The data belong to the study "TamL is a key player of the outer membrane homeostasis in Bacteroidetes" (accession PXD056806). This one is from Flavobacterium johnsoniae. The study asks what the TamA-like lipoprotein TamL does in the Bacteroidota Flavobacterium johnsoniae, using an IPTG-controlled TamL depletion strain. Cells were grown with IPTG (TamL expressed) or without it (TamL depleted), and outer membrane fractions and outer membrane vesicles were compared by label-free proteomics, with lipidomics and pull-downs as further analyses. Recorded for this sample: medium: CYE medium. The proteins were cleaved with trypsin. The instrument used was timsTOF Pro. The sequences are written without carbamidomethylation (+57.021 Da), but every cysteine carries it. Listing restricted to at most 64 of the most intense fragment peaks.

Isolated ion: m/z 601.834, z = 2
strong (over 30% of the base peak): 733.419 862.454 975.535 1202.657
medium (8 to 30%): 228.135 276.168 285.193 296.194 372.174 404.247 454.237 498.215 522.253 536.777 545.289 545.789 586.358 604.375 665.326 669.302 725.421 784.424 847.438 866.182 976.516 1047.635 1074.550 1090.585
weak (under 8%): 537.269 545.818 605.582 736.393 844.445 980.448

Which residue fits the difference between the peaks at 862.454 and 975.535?
The residue mass of leucine or isoleucine (L/I) is 113.084, which matches the gap of 113.081.

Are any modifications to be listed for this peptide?
None to report.

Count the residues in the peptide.
Length: 10 residues.

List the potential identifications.
INLEEVTKEK
Confidence: 99%

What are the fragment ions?
228.135: b2; 404.247: y3; 536.777: y9-NH3++; 545.289: y9++; 545.789: y9++ isotope; 586.358: y5-H2O; 604.375: y5; 733.419: y6; 844.445: y7-H2O; 862.454: y7; 975.535: y8

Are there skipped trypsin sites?
1 missed: after K8.

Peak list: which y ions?
y3, y5, y6, y7, y8 and y9.